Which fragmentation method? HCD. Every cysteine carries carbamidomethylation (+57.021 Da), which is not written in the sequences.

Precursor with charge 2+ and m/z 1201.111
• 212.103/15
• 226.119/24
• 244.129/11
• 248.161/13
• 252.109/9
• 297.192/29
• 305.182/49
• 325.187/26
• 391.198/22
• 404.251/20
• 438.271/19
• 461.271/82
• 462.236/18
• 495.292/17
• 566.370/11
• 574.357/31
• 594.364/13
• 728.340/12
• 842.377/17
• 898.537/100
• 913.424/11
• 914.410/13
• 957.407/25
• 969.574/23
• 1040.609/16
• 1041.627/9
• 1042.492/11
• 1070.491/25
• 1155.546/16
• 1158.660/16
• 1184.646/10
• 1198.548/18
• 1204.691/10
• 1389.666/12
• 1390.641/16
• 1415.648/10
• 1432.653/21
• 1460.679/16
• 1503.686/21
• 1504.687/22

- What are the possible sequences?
  (+43.01)-SLFAEHNDLQYAAPGGLIGVGTK
Reliability: 0.99

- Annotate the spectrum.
  248.161 (y(2)) | 305.182 (y(3)) | 404.251 (y(4)) | 461.271 (y(5)) | 574.357 (y(6)) | 898.537 (y(10)) | 969.574 (y(11)) | 1040.609 (y(12)) | 244.129 (b(2)) | 391.198 (b(3)) | 462.236 (b(4)) | 728.340 (b(6)) | 842.377 (b(7)) | 957.407 (b(8)) | 1070.491 (b(9)) | 1198.548 (b(10)) | 1432.653 (b(12)) | 1503.686 (b(13)) | 226.119 (b(2)-H2O) | 1042.492 (a(9)) | 212.103 (internal PGG) | 252.109 (internal HN) | 325.187 (internal PGGL) | 438.271 (internal PGGLI) | 495.292 (internal PGGLIG) | 1504.687 (b(13) 13C)